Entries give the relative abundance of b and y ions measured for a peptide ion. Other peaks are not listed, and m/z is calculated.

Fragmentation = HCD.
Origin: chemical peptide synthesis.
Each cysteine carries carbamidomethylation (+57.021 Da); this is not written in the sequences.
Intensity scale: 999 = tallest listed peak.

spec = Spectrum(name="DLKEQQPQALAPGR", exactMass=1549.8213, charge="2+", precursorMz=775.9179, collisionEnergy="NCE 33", ms2={175.119: (70, "y1"), 229.118: (20, "b2"), 232.140: (20, "y2"), 329.193: (360, "y3"), 357.213: (30, "b3"), 400.230: (210, "y4"), 486.256: (170, "b4"), 513.314: (90, "y5"), 584.352: (80, "y6"), 614.314: (80, "b5"), 661.862: (190, "y12(2+)"), 712.410: (40, "y7"), 718.404: (60, "y13(2+)"), 742.373: (100, "b6"), 809.463: (999, "y8"), 937.521: (200, "y9"), 1038.521: (20, "b9"), 1065.580: (260, "y10"), 1151.605: (20, "b10"), 1194.623: (330, "y11"), 1222.643: (40, "b11"), 1322.718: (10, "y12")})

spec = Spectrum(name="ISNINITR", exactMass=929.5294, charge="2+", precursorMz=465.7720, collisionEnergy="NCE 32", ms2={175.119: (140, "y1"), 201.123: (110, "b2"), 276.167: (70, "y2"), 315.166: (70, "b3"), 389.251: (100, "y3"), 428.250: (10, "b4"), 503.294: (430, "y4"), 542.293: (20, "b5"), 616.378: (210, "y5"), 730.421: (529, "y6"), 817.453: (999, "y7")})

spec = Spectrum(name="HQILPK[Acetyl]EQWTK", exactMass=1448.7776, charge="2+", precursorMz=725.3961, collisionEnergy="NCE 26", ms2={147.113: (80, "y1"), 248.160: (100, "y2"), 266.125: (659, "b2"), 379.209: (380, "b3"), 434.240: (80, "y3"), 479.753: (100, "y7(2+)"), 492.293: (500, "b4"), 536.295: (30, "y8(2+)"), 562.298: (80, "y4"), 601.819: (40, "b9(2+)"), 652.343: (40, "b10(2+)"), 656.867: (110, "y10(2+)"), 691.341: (70, "y5"), 759.451: (40, "b6"), 861.446: (30, "y6"), 888.494: (70, "b7"), 958.499: (999, "y7"), 1016.552: (100, "b8"), 1071.583: (529, "y8"), 1184.667: (789, "y9"), 1202.632: (70, "b9"), 1303.679: (40, "b10"), 1312.726: (190, "y10")})

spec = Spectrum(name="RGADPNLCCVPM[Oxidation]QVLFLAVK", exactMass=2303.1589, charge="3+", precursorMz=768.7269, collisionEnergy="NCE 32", ms2={147.113: (350, "y1"), 246.181: (110, "y2"), 306.148: (250, "b6(2+)"), 317.218: (150, "y3"), 362.690: (629, "b7(2+)"), 400.194: (879, "b4"), 430.302: (150, "y4"), 442.706: (120, "b8(2+)"), 497.247: (50, "b5"), 522.721: (80, "b9(2+)"), 577.371: (170, "y5"), 581.339: (879, "y10(2+)"), 611.290: (999, "b6"), 690.455: (180, "y6"), 724.374: (579, "b7"), 789.523: (120, "y7"), 884.404: (310, "b8"), 917.582: (190, "y8"), 1044.435: (450, "b9"), 1064.617: (80, "y9"), 1143.503: (400, "b10"), 1161.670: (809, "y10"), 1387.592: (50, "b12"), 1420.769: (60, "y12")})

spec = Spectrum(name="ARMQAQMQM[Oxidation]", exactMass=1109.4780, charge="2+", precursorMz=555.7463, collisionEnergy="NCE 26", ms2={166.053: (999, "y1"), 228.146: (72, "b2"), 294.112: (193, "y2"), 343.674: (36, "b6(2+)"), 409.194: (84, "b7(2+)"), 425.152: (193, "y3"), 473.223: (108, "b8(2+)"), 487.245: (144, "b4"), 558.282: (120, "b5"), 624.248: (48, "y5"), 686.340: (493, "b6"), 817.381: (493, "b7"), 945.439: (698, "b8")})

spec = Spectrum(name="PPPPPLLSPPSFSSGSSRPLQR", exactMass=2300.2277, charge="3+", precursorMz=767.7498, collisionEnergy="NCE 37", ms2={175.119: (230, "y1"), 195.113: (280, "b2"), 513.314: (180, "y4"), 537.786: (20, "y10(2+)"), 611.320: (20, "y11(2+)"), 654.836: (40, "y12(2+)"), 703.363: (290, "y13(2+)"), 751.889: (999, "y14(2+)"), 795.405: (749, "y15(2+)"), 851.947: (440, "y16(2+)"), 900.501: (20, "y8"), 908.489: (300, "y17(2+)"), 957.016: (829, "y18(2+)"), 987.533: (30, "y9"), 1005.542: (669, "y19(2+)"), 1054.068: (330, "y20(2+)"), 1405.718: (50, "y13"), 1502.771: (80, "y14"), 1589.803: (60, "y15")})

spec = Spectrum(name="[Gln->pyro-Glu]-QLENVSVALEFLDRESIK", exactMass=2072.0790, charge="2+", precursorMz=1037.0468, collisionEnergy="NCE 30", ms2={147.113: (180, "y1"), 225.123: (50, "b2"), 260.197: (80, "y2"), 347.229: (110, "y3"), 354.166: (110, "b3"), 468.209: (460, "b4"), 476.271: (40, "y4"), 567.277: (999, "b5"), 625.343: (30, "y10(2+)"), 632.373: (290, "y5"), 654.309: (250, "b6"), 660.862: (70, "y11(2+)"), 710.396: (60, "y12(2+)"), 747.400: (110, "y6"), 753.378: (40, "b7"), 753.912: (230, "y13(2+)"), 803.446: (100, "y14(2+)"), 824.415: (190, "b8"), 860.484: (240, "y7"), 924.989: (50, "y16(2+)"), 937.499: (50, "b9"), 1007.552: (260, "y8"), 1066.542: (40, "b10"), 1136.595: (280, "y9"), 1249.679: (240, "y10"), 1320.716: (559, "y11"), 1419.784: (210, "y12"), 1506.816: (400, "y13"), 1597.822: (20, "b14"), 1605.885: (30, "y14"), 1726.865: (40, "b15"), 1813.897: (40, "b16"), 1926.981: (60, "b17")})

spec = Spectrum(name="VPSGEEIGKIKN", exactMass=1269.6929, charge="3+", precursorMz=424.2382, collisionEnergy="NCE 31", ms2={133.061: (488, "y1"), 197.128: (163, "b2"), 261.156: (372, "y2"), 280.182: (116, "y5(2+)"), 336.724: (139, "y6(2+)"), 341.182: (23, "b4"), 374.240: (139, "y3"), 401.245: (46, "y7(2+)"), 465.766: (46, "y8(2+)"), 470.225: (46, "b5"), 494.277: (302, "y9(2+)"), 502.335: (70, "y4"), 537.793: (999, "y10(2+)"), 559.356: (837, "y5"), 586.320: (929, "y11(2+)"), 599.267: (70, "b6"), 672.440: (209, "y6"), 801.483: (186, "y7"), 930.525: (46, "y8"), 987.547: (139, "y9"), 1074.579: (139, "y10")})

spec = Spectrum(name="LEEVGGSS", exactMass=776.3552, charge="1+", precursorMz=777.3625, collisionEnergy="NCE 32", ms2={193.082: (50, "y2"), 243.134: (799, "b2"), 250.103: (30, "y3"), 307.125: (80, "y4"), 372.177: (999, "b3"), 406.193: (180, "y5"), 471.245: (90, "b4"), 535.236: (50, "y6"), 672.320: (20, "b7")})

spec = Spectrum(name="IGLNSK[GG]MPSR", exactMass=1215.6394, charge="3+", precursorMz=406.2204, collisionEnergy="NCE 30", ms2={171.113: (130, "b2"), 175.119: (170, "y1"), 180.106: (80, "y3(2+)"), 262.151: (80, "y2"), 284.197: (30, "b3"), 359.204: (999, "y3"), 366.695: (20, "y5(2+)"), 398.240: (40, "b4"), 410.211: (70, "y6(2+)"), 467.232: (40, "y7(2+)"), 490.244: (470, "y4"), 523.774: (40, "y8(2+)"), 552.285: (20, "y9(2+)"), 727.410: (30, "b6"), 732.382: (80, "y5"), 819.414: (120, "y6"), 933.457: (100, "y7")})

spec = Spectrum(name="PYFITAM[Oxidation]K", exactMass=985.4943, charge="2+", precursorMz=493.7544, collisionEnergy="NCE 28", ms2={147.113: (260, "y1"), 261.123: (649, "b2"), 294.148: (150, "y2"), 365.185: (130, "y3"), 408.192: (270, "b3"), 466.233: (320, "y4"), 521.276: (40, "b4"), 579.317: (350, "y5"), 622.324: (30, "b5"), 693.361: (40, "b6"), 726.385: (999, "y6"), 889.449: (480, "y7")})

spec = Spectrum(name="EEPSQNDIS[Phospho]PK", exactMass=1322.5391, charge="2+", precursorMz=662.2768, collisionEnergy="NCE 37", ms2={147.113: (190, "y1"), 244.166: (999, "y2"), 259.092: (350, "b2"), 411.164: (519, "y3"), 533.234: (300, "y9(2+)"), 639.275: (160, "y5"), 753.318: (350, "y6"), 968.408: (749, "y8"), 1065.461: (340, "y9")})

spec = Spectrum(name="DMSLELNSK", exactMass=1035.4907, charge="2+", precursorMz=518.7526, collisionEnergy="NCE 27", ms2={147.113: (20, "y1"), 234.145: (40, "y2"), 247.075: (250, "b2"), 334.107: (110, "b3"), 348.188: (70, "y3"), 352.203: (20, "y6(2+)"), 395.719: (20, "y7(2+)"), 461.272: (130, "y4"), 590.314: (330, "y5"), 703.398: (240, "y6"), 790.430: (999, "y7")})